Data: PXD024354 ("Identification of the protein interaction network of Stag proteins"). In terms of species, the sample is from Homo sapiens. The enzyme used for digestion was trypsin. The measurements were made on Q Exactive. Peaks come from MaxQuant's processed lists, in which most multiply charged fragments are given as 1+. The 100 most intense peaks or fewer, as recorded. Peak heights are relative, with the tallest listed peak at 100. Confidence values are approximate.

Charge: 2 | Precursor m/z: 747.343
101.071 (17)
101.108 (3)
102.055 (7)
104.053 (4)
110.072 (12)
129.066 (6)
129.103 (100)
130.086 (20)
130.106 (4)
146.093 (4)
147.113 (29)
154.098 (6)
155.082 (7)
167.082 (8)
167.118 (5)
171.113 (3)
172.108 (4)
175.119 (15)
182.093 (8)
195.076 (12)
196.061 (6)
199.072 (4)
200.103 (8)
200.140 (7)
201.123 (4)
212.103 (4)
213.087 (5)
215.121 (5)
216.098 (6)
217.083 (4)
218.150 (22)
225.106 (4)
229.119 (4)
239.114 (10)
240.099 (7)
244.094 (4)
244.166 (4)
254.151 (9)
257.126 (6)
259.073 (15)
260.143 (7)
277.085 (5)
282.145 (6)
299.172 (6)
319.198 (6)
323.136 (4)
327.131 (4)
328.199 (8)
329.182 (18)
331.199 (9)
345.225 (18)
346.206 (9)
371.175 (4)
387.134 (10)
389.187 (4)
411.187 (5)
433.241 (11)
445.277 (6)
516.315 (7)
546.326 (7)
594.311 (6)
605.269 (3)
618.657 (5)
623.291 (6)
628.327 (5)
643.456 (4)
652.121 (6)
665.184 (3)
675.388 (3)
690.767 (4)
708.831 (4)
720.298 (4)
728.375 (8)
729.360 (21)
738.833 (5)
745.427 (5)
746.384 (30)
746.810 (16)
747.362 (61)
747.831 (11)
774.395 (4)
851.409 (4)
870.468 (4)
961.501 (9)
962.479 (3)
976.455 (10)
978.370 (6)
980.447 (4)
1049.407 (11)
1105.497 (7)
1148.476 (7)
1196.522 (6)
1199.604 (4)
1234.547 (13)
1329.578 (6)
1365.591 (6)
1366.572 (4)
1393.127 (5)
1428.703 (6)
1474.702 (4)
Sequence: KMEESDEEAVQAK
Confidence in the match: 0.99
Chemical formula: C60H100N16O26S | Backbone bonds with an ion: 11 of 12 | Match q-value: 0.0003 | From protein: Lysine-specific demethylase 2A (KDM2A, Q9Y2K7) | Residues whose order the peaks leave open: none
Peak labels: 147.113 (y(1)); 218.150 (y(2)); 346.206 (y(3)); 445.277 (y(4)); 516.315 (y(5)); 774.395 (y(7)); 976.455 (y(9)); 1105.497 (y(10)); 1234.547 (y(11)); 1365.591 (y(12)); 260.143 (b(2)); 389.187 (b(3)); 605.269 (b(5)); 720.298 (b(6)); 978.370 (b(8)); 1049.407 (b(9)); 1148.476 (b(10)); 129.103 (y(1)-H2O); 130.086 (y(1)-NH3); 200.140 (y(2)-H2O); 201.123 (y(2)-NH3); 328.199 (y(3)-H2O); 329.182 (y(3)-NH3); 628.327 (y(6)-NH3); 371.175 (b(3)-H2O); 1329.578 (b(12)-H2O); 101.108 (a(1)); 738.833 (precursor-NH3++); 299.172 (internal AVQ); 101.071 (imm. Q); 102.055 (imm. E); 104.053 (imm. M); 130.106 (y(1)-H2O 13C)